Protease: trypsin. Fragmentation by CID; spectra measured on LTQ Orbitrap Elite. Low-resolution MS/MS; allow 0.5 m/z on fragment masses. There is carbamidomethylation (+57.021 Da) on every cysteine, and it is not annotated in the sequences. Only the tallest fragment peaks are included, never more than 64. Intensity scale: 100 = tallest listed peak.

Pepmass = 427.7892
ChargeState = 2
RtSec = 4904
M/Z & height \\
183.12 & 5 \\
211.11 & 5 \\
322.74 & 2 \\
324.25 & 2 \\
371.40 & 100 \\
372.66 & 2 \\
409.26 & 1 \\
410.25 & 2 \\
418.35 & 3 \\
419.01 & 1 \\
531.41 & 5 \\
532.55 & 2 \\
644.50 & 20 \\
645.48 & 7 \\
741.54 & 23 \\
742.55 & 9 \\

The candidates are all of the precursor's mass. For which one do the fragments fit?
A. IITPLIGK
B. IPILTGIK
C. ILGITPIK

Candidate B.

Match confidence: firm
Explained peaks:
418.35 y4
531.41 y5
644.50 y6
741.54 y7
371.40 y7^2+
211.11 b2
324.25 b3
183.12 a2
532.55 y5 isotope
645.48 y6 isotope
742.55 y7 isotope